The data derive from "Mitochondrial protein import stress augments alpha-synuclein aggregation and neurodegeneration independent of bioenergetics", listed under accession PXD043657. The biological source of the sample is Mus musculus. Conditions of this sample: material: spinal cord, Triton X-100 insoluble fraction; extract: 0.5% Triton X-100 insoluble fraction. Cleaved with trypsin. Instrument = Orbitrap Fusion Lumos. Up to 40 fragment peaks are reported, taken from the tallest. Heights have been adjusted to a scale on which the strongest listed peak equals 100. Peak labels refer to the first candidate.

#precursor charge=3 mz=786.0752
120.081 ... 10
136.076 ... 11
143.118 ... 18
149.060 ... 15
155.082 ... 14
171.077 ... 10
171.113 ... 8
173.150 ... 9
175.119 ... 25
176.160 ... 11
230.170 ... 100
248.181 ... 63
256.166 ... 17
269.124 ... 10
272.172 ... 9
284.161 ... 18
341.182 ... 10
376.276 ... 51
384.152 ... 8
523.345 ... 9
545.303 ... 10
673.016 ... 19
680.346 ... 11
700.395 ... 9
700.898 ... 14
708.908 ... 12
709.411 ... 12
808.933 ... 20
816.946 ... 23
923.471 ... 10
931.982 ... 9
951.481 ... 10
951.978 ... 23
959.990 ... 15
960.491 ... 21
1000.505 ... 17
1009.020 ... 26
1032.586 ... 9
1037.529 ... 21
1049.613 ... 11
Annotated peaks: [(230.170, "tag ion"), (376.276, "y_1"), (816.946, "y_12++"), (951.978, "y_16-NH3++ M+1"), (960.491, "y_16++ M+1"), (284.161, "b_3"), (256.166, "a_3"), (959.990, "y_16++"), (700.898, "y_10-NH3++ M+1"), (709.411, "y_10++ M+1"), (708.908, "y_10++"), (1049.613, "y_6"), (120.081, "imm(F)"), (951.481, "y_16-NH3++"), (171.077, "b_2"), (269.124, "internal-GPGG"), (341.182, "b_4"), (700.395, "y_10-NH3++"), (1032.586, "y_6-NH3"), (384.152, "internal-PGGGD")]
Candidates: {"(+42.01)-AGLGPGGGDSEGGPRPLFC(+57.02)RK(+229.16)": "90%"}
PTMs: acetylation on the N-terminus, carbamidomethylation on C19 and a TMT 6/10/11-plex tag on K21
Molecular formula: C98[13C]4H163N30[15N]O31S
Cleavages seen: 8 of 20
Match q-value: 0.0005
Neutral mass: 2355.204 Da
Order not shown by the fragments: A1-G2, G6-D9, S10-E11, G12-R15, P16-R20